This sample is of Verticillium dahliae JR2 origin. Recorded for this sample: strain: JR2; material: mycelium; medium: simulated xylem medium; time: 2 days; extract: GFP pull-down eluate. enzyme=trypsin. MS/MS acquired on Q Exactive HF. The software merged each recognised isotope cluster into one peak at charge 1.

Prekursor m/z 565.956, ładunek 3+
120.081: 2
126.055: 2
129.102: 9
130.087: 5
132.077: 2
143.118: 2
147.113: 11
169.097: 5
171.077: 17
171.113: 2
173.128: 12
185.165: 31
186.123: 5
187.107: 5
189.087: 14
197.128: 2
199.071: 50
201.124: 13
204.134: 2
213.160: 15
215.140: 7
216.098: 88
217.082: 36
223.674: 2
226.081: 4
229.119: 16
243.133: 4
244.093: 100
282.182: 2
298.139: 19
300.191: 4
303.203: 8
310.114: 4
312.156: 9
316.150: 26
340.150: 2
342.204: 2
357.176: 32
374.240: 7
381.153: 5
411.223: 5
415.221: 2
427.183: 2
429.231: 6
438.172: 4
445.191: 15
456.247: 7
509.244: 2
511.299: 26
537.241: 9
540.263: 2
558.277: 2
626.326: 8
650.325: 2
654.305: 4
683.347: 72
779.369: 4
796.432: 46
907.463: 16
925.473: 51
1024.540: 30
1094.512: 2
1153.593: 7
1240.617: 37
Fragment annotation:
- y1-H2O, 129.102
- y1-NH3, 130.087
- int(IG-CO), 143.118
- y1, 147.113
- int(VS-H2O), 169.097
- int(IG), 171.113
- int(LV-CO), 185.165
- int(VS), 187.107
- int(SE-CO), 189.087
- int(SE-H2O), 199.071
- int(EV-CO), 201.124
- int(LV), 213.160
- int(EL-CO), 215.140
- a2, 216.098
- int(SE), 217.082
- b2-H2O, 226.081
- int(EV), 229.119
- int(EL), 243.133
- b2, 244.093
- int(LVS-H2O), 282.182
- int(VSE-H2O), 298.139
- int(LVS), 300.191
- y3, 303.203
- int(GDH), 310.114
- int(VSE), 316.150
- int(ELV), 342.204
- b3, 357.176
- y4, 374.240
- int(GDHA), 381.153
- int(VSEV), 415.221
- int(ELVS), 429.231
- int(SEVE), 445.191
- b4, 456.247
- y5, 511.299
- y6, 626.326
- b6-H2O, 654.305
- y7, 683.347
- y8, 796.432
- y9-H2O, 907.463
- y9, 925.473
- y10, 1024.540
- y11, 1153.593
- y12, 1240.617
ID: [Carbamidomethyl]-GELVSEVEIGDHAGVK 0.55; or GE[Carbamidomethyl]LVSEVEIGDHAGVK 0.10
Same sequence; the site is what is uncertain.
Measured neutral mass: 1694.846 Da